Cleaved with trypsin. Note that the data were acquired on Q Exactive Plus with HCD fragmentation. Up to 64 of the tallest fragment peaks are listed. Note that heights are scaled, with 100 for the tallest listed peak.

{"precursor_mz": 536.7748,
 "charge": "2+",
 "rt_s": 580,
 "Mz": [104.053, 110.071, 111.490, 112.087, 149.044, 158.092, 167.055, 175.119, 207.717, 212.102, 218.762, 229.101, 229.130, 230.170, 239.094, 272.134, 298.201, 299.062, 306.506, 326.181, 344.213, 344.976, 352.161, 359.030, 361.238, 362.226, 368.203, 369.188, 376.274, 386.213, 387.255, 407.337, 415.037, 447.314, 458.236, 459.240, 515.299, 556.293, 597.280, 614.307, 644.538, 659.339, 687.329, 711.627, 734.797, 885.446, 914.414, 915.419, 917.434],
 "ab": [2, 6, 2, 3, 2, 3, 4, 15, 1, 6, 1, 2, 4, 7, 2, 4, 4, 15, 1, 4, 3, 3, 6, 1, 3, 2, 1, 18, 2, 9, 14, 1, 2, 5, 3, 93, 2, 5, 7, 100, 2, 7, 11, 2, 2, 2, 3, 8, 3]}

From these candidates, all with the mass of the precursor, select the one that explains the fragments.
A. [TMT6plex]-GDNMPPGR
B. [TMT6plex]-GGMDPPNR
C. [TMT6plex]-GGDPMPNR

The answer is C. Totals of matched b and y ions: 1 for A, 4 for B and 7 for C.

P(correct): 99%
Ion assignments: 614.307 is y5, 459.240 is b3, 369.188 is y3-NH3, 175.119 is y1, 687.329 is b5, 386.213 is y3, 597.280 is y5-NH3, 230.170 is intact tag, 659.339 is a5, 212.102 is int PN, 556.293 is b4, 272.134 is y2-NH3, 344.213 is b2, 158.092 is y1-NH3, 112.087 is Imm-R-NH3, 104.053 is Imm-M, 229.101 is int PM, 368.203 is y3-H2O